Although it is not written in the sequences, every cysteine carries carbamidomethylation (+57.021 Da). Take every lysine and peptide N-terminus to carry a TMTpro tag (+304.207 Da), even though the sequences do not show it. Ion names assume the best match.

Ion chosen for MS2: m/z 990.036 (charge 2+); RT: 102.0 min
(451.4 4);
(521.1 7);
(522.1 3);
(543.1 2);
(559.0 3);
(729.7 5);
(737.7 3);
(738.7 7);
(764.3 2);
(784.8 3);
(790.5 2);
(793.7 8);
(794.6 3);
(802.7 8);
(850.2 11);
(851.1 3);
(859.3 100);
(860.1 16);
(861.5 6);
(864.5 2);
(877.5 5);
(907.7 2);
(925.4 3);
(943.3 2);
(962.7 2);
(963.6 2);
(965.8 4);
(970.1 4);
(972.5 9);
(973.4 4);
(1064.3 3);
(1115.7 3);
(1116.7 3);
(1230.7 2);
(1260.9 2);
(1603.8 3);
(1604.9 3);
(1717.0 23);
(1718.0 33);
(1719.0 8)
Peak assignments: {"864.5": "y8", "1115.7": "b7", "1230.7": "b8 +D", "1603.8": "b12", "1717.0": "b13 +I", "1604.9": "b12 isotope"}
Candidates, best first:
#1 LIINEDLDSGTQIPF 0.90
Modifications: only the fixed ones
Theoretical neutral mass: 1978.0584 Da
Share of listed intensity explained: 12%
Bonds covered: 4 of 14
From protein: Cotranscriptional regulator ARB2A (ARB2A, Q8WUF8)
Taxon: Homo sapiens
Precursor neutral mass: 1978.057 Da
Cleavage: one end was not made by the enzyme
Order taken from the database: L1-L7, S9-Q12, P14-F15

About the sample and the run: Derived from Homo sapiens. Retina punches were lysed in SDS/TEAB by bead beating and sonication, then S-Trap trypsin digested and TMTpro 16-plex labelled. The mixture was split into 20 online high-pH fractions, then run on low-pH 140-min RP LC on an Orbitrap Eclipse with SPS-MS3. Sample conditions: material: retina (macular punch inferior to fovea); mixed in multiplex: post-mortem interval 12 h and 18 h, 7 donors; fraction: high pH fraction 22% acetonitrile. Proteins were subjected to digestion with trypsin. MS/MS on Orbitrap Eclipse, fragmentation by CID. Fragment tolerance: 0.5 m/z.